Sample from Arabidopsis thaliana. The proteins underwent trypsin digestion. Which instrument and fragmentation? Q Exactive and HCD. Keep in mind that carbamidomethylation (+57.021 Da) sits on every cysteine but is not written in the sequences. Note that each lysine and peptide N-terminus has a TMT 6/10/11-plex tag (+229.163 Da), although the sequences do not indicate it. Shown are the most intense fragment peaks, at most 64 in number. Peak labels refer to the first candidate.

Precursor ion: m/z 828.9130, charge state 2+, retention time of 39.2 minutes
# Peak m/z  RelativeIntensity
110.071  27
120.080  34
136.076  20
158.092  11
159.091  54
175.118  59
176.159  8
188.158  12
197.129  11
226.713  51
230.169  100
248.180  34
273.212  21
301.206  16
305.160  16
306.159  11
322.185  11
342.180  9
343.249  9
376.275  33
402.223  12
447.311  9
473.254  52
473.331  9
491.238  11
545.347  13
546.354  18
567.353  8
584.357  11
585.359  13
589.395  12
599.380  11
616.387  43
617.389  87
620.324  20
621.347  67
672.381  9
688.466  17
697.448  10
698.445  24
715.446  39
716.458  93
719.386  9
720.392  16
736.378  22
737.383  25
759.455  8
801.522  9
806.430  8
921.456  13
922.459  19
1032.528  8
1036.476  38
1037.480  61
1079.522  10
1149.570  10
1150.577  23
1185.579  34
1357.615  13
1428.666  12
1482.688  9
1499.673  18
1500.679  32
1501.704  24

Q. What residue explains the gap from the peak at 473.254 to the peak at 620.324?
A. Gap of 147.070 observed, consistent with residue mass 147.068 for phenylalanine (F).

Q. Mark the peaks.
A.
175.118: y1+
322.185: y2+
621.347: y4+
736.378: y5+
1037.480: y8+
301.206: b1+
473.254: b3+
620.324: b4+
719.386: b5+
806.430: b6+
921.456: b7+
1036.476: b8+
1149.570: b9+
1482.688: b11+
158.092: y1-NH3+
305.160: y2-NH3+
491.238: y3-NH3+
273.212: a1+
120.080: immonium F
159.091: immonium W
230.169: cleaved tag

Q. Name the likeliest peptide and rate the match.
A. AGDFVSDDIWFR
Confidence: 99%

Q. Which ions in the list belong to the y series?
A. y1, y2, y4, y5 and y8.

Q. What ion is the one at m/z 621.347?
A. That peak, m/z 621.347, is y4+: the last 4 residues (IWFR), charge 1+.

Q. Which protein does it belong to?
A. AP-2 complex subunit alpha-1 (ALPHA-ADR, Q8LPL6), residues 442 to 453; number of other genes with the same peptide: 8.

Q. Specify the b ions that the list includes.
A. b1, b3, b4, b5, b6, b7, b8, b9 and b11.